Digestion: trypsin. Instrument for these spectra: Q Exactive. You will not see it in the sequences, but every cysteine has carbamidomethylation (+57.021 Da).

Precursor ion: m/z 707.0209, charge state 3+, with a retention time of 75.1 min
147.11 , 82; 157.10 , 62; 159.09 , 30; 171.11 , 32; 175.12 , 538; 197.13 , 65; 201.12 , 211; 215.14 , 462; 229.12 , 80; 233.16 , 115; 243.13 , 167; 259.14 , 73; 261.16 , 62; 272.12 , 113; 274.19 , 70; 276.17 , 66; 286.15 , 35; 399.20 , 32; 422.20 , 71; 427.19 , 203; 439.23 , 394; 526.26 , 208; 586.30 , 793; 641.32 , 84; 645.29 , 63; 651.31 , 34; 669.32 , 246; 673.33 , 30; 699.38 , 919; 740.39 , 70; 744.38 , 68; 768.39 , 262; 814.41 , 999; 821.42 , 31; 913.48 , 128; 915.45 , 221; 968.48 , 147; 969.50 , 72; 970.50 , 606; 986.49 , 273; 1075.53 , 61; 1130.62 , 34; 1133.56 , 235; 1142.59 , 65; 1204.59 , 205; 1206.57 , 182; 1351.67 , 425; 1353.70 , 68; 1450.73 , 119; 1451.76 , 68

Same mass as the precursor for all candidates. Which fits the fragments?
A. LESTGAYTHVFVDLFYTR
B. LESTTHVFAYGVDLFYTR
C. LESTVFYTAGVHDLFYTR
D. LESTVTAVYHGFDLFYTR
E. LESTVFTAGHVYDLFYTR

B. Matched b and y fragment ions: 9 for A, 18 for B, 7 for C, 7 for D and 8 for E.

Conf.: 99%
Fragment ions: 814.41 is y6, 699.38 is y5, 586.30 is y4, 970.50 is y8, 175.12 is y1, 215.14 is a2, 1351.67 is y11, 439.23 is y3, 986.49 is b9, 768.39 is b7, 669.32 is b6, 1133.56 is y9, 915.45 is b8, 201.12 is int DL-CO, 1204.59 is y10, 427.19 is int STTH, 1206.57 is b11, 243.13 is b2, 968.48 is b9-H2O, 913.48 is y7, 1450.73 is y12, 233.16 is int LF-CO, 272.12 is int GVD, 641.32 is a6, 229.12 is int DL, 259.14 is y2-NH3, 422.20 is y3-NH3, 740.39 is a7, 276.17 is y2, 157.10 is int GV, 261.16 is int LF, 651.31 is b6-H2O, 399.20 is y6-NH3 2+